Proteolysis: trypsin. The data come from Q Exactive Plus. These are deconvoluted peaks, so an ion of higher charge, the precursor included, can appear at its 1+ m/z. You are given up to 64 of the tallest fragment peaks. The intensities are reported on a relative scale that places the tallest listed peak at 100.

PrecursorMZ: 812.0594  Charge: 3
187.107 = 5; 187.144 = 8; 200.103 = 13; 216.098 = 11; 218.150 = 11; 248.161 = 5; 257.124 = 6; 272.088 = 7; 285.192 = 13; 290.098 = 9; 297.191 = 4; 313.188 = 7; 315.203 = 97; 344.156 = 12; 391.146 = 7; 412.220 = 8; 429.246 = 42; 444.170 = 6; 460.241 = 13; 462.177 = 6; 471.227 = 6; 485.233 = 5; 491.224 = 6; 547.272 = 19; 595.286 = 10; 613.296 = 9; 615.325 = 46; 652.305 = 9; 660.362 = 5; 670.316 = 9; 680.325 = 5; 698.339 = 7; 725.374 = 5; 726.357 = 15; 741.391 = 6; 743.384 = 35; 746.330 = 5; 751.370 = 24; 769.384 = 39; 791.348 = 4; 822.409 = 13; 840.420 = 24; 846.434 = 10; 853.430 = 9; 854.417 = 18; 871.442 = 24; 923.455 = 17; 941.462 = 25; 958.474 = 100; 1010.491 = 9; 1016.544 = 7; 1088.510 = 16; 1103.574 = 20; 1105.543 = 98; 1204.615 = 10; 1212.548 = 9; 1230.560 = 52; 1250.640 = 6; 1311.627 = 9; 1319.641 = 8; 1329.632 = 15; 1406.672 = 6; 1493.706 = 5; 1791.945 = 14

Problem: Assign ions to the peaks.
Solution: {"200.103": "b3", "216.098": "int. SQ", "218.150": "y2", "257.124": "int. QQ", "272.088": "int. SSD-H2O", "285.192": "a4", "290.098": "int. SSD", "297.191": "y3-H2O", "313.188": "b4", "315.203": "y3", "344.156": "int. SQQ", "391.146": "int. TSSD", "412.220": "y4-NH3", "429.246": "y4", "471.227": "y8-NH3(2+)", "485.233": "b6", "491.224": "int. FSQQ", "595.286": "b7-H2O", "613.296": "b7", "615.325": "y5", "652.305": "b8-H2O", "670.316": "b8", "726.357": "y6-NH3", "741.391": "a9", "743.384": "y6", "751.370": "b9-H2O", "769.384": "b9", "822.409": "b10-H2O", "840.420": "b10", "854.417": "y7-NH3", "871.442": "y7", "923.455": "b11-H2O", "941.462": "b11", "958.474": "y8", "1010.491": "b12-H2O", "1088.510": "y9-NH3", "1105.543": "y9", "1204.615": "y10", "1212.548": "b14-H2O", "1230.560": "b14", "1311.627": "b15-H2O", "1319.641": "y11", "1329.632": "b15", "1406.672": "y12", "1493.706": "y13"}

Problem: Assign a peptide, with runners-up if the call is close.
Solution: AAGLGDQGVATSSDVFSQQWNPAK
Assignment confidence: 99%

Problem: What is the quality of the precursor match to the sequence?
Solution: We calculate m/z 812.0593, so the error is +0.1 ppm.

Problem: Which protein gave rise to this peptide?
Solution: Type IX secretion system protein PorV domain-containing protein (SAMN05444388_101379, A0A1M5GEL9), residues 41 to 64 (other genes whose proteins hold it: 1).